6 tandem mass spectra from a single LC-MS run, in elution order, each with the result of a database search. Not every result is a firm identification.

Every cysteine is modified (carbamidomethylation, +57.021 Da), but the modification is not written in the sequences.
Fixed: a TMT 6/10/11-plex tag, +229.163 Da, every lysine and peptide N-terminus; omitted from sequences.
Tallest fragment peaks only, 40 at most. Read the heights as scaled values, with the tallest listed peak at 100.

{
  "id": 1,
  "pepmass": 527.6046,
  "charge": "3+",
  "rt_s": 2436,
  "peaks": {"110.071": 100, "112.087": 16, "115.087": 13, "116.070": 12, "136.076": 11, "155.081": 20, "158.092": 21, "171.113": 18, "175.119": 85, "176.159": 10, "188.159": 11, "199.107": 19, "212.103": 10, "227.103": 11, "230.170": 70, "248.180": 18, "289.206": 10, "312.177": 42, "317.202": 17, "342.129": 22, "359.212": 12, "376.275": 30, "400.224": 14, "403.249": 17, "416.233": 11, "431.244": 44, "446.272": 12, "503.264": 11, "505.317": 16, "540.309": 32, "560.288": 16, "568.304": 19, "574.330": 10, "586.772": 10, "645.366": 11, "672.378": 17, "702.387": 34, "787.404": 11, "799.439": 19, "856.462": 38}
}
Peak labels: 175.12: y1 +R | 672.38: y6 | 787.40: y7 +D | 317.20: b1 +S | 431.24: b2 +N | 568.30: b3 +H | 158.09: y1-17 | 289.21: a1 | 403.25: a2 | 540.31: a3 | 199.11: internal PE-28 | 227.10: internal PE | 342.13: internal PED | 110.07: Imm-H | 112.09: Imm-R-17 | 230.17: whole tag
Proposed sequence: SNHPEDLQAANR
Est. probability: 99%
Close rivals: -
Formula: C62[13C]4H106N21[15N]O23 | Calculated monoisotopic mass: 1579.7906 Da | Mass error: +0.9 ppm | Organism: Homo sapiens

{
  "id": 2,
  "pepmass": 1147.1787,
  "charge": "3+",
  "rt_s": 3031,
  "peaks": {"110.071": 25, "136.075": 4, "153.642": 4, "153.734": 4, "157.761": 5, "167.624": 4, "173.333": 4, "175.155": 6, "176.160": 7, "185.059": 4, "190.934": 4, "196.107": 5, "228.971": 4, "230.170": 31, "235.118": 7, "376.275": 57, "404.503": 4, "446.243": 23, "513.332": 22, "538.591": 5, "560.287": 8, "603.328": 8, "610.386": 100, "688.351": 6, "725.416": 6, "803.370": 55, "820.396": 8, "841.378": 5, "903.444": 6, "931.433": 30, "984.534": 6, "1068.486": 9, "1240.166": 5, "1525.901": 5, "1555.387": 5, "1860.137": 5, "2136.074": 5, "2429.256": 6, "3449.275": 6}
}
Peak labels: 376.28: y1 +K | 513.33: y2 +H | 610.39: y3 +P | 725.42: y4 +D | 446.24: b2 +TD | 560.29: b3 +N | 688.35: b5 +AG | 803.37: b6 +D | 931.43: b7 +Q | 1068.49: b8 +H | 235.12: internal PH | 110.07: Imm-H | 136.08: Imm-Y | 230.17: whole tag
Proposed sequence: TDNAGDQHGGGGGGGGGAGAAGGGGGGENYDDPHK
Est. probability: 90%
Close rivals: -
Formula: C132[13C]8H209N45[15N]2O55 | Calculated monoisotopic mass: 3438.5211 Da | Mass error: -2.0 ppm | Organism: Homo sapiens

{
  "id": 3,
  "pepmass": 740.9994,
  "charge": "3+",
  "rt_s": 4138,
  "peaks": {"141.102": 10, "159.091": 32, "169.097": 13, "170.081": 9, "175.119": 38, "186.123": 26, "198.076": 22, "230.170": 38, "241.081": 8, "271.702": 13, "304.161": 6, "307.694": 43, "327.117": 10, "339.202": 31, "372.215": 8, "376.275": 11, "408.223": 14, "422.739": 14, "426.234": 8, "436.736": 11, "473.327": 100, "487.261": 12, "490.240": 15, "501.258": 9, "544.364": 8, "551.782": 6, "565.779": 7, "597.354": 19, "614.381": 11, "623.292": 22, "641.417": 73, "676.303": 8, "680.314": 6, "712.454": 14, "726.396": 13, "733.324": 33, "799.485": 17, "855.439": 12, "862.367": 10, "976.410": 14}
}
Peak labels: 175.12: y1 +R | 304.16: y2 +E | 490.24: y3 +W | 676.30: y5 +GE | 733.32: y6 +G | 862.37: y7 +E | 976.41: y8 +N | 614.38: b3 +RLD | 307.69: b3^2+ | 372.22: b4^2+ +E | 436.74: b5^2+ +E | 501.26: b6^2+ +E | 565.78: b7^2+ +E | 623.29: b8^2+ +D | 680.31: b9^2+ +N | 597.35: b3-17 | 726.40: b4-17 | 855.44: b5-17 | 159.09: Imm-W | 230.17: whole tag
Proposed sequence: RLDEEEEDNEGGEWER
Est. probability: 99%
Close rivals: -
Formula: C88[13C]4H138N25[15N]O38 | Calculated monoisotopic mass: 2219.9770 Da | Mass error: -0.3 ppm | Organism: Homo sapiens

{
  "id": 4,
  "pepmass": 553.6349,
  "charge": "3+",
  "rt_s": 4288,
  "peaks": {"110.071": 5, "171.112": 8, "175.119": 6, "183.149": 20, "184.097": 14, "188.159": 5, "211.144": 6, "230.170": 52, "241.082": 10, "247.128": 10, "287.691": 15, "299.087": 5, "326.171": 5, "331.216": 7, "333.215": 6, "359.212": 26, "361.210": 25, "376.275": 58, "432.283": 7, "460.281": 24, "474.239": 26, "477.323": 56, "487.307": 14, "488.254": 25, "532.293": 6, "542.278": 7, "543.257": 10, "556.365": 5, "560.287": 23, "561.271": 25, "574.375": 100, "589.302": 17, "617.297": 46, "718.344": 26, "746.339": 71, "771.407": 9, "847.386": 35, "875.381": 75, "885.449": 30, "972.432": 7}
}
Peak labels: 376.28: y1 +K | 477.32: y2 +T | 574.38: y3 +P | 287.69: y3^2+ | 359.21: b1 +E | 488.25: b2 +E | 617.30: b3 +E | 746.34: b4 +E | 875.38: b5 +E | 972.43: b6 +P | 556.37: y3-18 | 331.22: a1 | 589.30: a3 | 718.34: a4 | 847.39: a5 | 183.15: internal PL-28 | 211.14: internal PL | 230.17: whole tag
Proposed sequence: EEEEEPLPTK
Est. probability: 99%
Close rivals: -
Formula: C67[13C]8H121N13[15N]2O26 | Calculated monoisotopic mass: 1657.8816 Da | Mass error: +0.7 ppm | Organism: Homo sapiens

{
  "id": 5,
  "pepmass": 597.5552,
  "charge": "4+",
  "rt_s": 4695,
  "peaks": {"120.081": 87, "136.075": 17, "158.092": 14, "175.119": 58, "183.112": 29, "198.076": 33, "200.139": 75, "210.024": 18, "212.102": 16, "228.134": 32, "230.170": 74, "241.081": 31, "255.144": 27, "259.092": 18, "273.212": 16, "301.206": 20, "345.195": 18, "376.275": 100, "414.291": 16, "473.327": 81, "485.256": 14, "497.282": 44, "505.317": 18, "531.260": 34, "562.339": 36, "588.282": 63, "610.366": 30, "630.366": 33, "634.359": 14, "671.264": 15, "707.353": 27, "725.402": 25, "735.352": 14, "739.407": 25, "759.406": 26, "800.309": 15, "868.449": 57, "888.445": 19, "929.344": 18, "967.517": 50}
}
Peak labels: 376.28: y1 +K | 473.33: y2 +P | 301.21: b1 +A | 414.29: b2 +I | 630.37: b4 +SE | 759.41: b5 +E | 888.45: b6 +E | 273.21: a1 | 230.17: whole tag
Proposed sequence: AISEEEEEVDPNTQNPK
Est. probability: 90%
Close rivals: -
Formula: C95[13C]8H165N23[15N]2O39 | Calculated monoisotopic mass: 2386.1906 Da | Mass error: +0.5 ppm | Organism: Homo sapiens

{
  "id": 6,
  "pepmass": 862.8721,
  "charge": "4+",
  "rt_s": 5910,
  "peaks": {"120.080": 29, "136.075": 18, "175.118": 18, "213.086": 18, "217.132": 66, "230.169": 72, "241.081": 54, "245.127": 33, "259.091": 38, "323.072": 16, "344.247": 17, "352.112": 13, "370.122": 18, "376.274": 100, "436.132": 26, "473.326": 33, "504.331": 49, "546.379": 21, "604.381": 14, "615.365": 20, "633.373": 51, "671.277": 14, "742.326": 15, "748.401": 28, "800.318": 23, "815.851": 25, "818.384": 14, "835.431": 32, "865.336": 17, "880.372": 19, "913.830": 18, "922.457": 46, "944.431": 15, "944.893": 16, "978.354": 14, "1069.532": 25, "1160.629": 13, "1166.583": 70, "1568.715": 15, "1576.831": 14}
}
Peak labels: 376.27: y1 +K | 504.33: y2 +Q | 633.37: y3 +E | 748.40: y4 +D | 835.43: y5 +S | 922.46: y6 +S | 1069.53: y7 +F | 1166.58: y8 +P | 913.83: b13^2+ | 978.35: b14^2+ +E | 615.37: y3-18 | 671.28: b10-98^2+ | 800.32: b12-98^2+ | 217.13: internal PF-28 | 241.08: internal EE-18 | 245.13: internal PF | 259.09: internal EE | 120.08: Imm-F | 230.17: whole tag
Proposed sequence: RSSTS(ph)GDT(ph)EEEEEEEVVPFSSDEQK
Est. probability: 10%
Close rivals: RSS(ph)TS(ph)GDTEEEEEEEVVPFSSDEQK [10%]; RS(ph)STS(ph)GDTEEEEEEEVVPFSSDEQK [10%]; RSS(ph)TSGDT(ph)EEEEEEEVVPFSSDEQK [10%]
The site of the modification is ambiguous.

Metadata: Species: Homo sapiens. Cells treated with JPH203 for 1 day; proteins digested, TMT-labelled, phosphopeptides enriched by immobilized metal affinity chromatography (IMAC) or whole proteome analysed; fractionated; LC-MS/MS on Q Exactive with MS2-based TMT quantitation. Sample conditions: strain: KKU-213; material: biliary tract cancer cells; extract: whole proteome. The digesting enzyme was trypsin. Instrument | Q Exactive.